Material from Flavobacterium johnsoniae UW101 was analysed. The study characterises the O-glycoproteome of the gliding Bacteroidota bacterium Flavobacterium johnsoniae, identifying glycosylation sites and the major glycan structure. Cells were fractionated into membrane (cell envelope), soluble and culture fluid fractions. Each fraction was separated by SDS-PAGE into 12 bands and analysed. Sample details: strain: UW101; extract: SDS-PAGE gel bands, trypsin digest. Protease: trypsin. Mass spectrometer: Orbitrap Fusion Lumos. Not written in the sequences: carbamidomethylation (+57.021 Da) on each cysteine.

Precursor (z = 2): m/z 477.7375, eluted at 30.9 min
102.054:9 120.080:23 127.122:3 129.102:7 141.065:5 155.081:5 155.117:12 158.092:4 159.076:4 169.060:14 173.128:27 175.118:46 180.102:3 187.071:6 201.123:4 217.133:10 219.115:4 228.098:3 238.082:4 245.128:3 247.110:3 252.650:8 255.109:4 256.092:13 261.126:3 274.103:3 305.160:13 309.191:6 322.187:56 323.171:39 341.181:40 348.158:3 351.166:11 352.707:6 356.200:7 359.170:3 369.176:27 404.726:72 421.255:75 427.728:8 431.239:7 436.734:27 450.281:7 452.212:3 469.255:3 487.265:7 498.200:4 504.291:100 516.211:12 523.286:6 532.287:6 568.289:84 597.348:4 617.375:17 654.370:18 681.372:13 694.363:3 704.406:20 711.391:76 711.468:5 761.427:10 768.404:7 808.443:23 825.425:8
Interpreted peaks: 175.118 -> y1 +R, 322.187 -> y2 +F, 421.255 -> y3 +V, 568.289 -> y4 +M(ox), 681.372 -> y5 +I, 768.404 -> y6 +S, 825.425 -> y7 +G, 187.071 -> b2 +EG, 274.103 -> b3 +S, 158.092 -> y1-NH3, 305.160 -> y2-NH3, 504.291 -> y4-CH4SO, 617.375 -> y5-CH4SO, 704.406 -> y6-CH4SO, 761.427 -> y7-CH4SO, 169.060 -> b2-H2O, 256.092 -> b3-H2O, 369.176 -> b4-H2O, 516.211 -> b5-H2O, 102.054 -> a1, 159.076 -> a2, 348.158 -> internal SIM(ox), 120.080 -> F immonium
Candidates, best first:
1) EGSIM(ox)VFR | almost certain, 99%
Molecular formula: C41H67N11O13S
Theoretical neutral mass: 953.4641 Da
Precursor error: -3.8 ppm
Matched intensity: 53%
Cleavages seen: 7 of 7
Observed mass: 953.460 Da
Probable co-eluting peptide: FPGGFFKR, charge 2, m/z 478.26; its peaks: 245.128 -> b2, 359.170 -> b4, 450.281 -> y3, 597.348 -> y4, 654.370 -> y5, 711.391 -> y6, 808.443 -> y7